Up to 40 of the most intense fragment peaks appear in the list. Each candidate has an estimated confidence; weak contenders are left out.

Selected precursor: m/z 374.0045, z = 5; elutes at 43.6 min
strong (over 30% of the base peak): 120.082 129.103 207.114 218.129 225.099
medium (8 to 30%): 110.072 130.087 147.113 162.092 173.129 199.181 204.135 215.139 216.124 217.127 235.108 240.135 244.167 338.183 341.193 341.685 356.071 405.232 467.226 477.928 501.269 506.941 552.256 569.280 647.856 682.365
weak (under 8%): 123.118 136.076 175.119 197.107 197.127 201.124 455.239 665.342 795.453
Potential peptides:
1) LSFSHIEKEILNNHGK (confident)
Precursor mass error: +3.5 ppm
Share of listed intensity explained: 72%
Backbone bonds with an ion: 11 of 15
Organism: Homo sapiens
Residues the ladder does not order: L1-S2, I6-E9
Interpreted peaks: 147.113 (y1); 204.135 (y2); 341.193 (y3); 455.239 (y4); 569.280 (y5); 682.365 (y6); 341.685 (y6^2); 795.453 (y7); 647.856 (y11^2); 477.928 (y12^3); 506.941 (y13^3); 201.124 (b2); 129.103 (y1-H2O); 130.087 (y1-NH3); 552.256 (y5-NH3); 665.342 (y6-NH3); 173.129 (a2); 207.114 (internal SF-CO); 225.099 (internal SH); 235.108 (internal SF); 338.183 (internal SHI); 467.226 (internal SHIE); 110.072 (imm(H)); 120.082 (imm(F))

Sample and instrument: Sample origin: Homo sapiens. Proteins were proteolysed with trypsin. Setup: Q Exactive, HCD.